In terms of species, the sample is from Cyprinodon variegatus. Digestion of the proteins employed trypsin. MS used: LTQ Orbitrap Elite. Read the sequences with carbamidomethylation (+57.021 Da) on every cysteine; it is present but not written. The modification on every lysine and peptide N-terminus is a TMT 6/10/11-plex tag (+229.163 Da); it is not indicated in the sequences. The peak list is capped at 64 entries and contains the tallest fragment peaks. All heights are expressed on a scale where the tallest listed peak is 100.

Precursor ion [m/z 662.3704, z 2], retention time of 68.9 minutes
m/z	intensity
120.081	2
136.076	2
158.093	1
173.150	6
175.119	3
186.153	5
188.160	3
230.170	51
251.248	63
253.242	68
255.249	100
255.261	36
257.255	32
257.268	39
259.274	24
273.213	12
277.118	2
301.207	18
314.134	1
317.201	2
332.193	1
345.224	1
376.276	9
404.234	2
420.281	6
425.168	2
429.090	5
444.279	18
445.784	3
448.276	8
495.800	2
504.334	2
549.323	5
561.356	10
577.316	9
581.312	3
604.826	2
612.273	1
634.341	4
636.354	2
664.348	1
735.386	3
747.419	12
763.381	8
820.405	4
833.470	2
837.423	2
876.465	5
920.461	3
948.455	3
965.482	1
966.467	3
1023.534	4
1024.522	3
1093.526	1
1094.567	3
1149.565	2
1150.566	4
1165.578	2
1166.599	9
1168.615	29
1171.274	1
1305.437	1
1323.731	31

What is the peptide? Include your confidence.
AFEGEGQK [99%]

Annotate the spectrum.
- y(1), 376.276
- y(2), 504.334
- y(3), 561.356
- y(5), 747.419
- y(6), 876.465
- y(7), 1023.534
- b(1), 301.207
- b(2), 448.276
- b(3), 577.316
- b(4), 634.341
- b(5), 763.381
- b(6), 820.405
- b(7), 948.455
- a(1), 273.213
- a(2), 420.281
- a(3), 549.323
- a(5), 735.386
- a(7), 920.461
- prec, 1323.731
- imm(F), 120.081
- cleaved tag, 230.170

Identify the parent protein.
NSFL1 cofactor p47 (A0A3Q2E0T4), residues 253 to 260.

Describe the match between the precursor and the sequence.
Against the calculated m/z of 662.3691, the error is +2.0 ppm.